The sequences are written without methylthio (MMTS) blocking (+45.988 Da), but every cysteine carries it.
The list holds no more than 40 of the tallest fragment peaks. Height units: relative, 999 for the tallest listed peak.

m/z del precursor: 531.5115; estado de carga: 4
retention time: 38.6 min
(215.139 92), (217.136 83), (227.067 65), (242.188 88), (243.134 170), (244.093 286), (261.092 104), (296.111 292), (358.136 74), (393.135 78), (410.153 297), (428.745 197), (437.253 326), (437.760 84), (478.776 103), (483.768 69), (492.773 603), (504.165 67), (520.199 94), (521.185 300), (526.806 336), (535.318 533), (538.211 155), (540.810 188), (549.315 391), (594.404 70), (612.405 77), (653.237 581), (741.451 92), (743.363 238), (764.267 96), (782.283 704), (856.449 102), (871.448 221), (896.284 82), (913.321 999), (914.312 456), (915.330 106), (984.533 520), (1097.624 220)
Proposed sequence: LKKLEEDQIIMEDQNCK
Estimated probability: 0.99
Not ruled out: nothing close
Modifications: only the fixed ones; Monoisotopic mass: 2122.0108 Da; Intensity explained: 68%; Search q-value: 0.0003; Stretches of unproven order: L1-K2, K3-E5, C16-K17
Assignments: {"int LE-28": 215.139, "b2": 242.188, "int LE": 243.134, "int DQ": 244.093, "int ME": 261.092, "y2": 296.111, "int DQN": 358.136, "y3": 410.153, "b7^2": 428.745, "b8-18^2": 483.768, "b8^2": 492.773, "y4-18": 520.199, "y4-17": 521.185, "y4": 538.211, "b9^2": 549.315, "b5-18": 594.404, "b5": 612.405, "y5": 653.237, "b6": 741.451, "y6-18": 764.267, "y6": 782.283, "y7": 913.321, "b8": 984.533, "b9": 1097.624}

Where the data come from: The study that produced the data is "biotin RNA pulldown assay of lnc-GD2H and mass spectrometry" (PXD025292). The sample derives from Mus musculus. The sample: strain: C2C12; material: myoblast cell protein extract; treatment: biotinylated lnc-GD2H RNA pulldown; extract: streptavidin RNA pulldown, excised gel band. Digestion was done with trypsin. For these measurements the instrument was Q Exactive.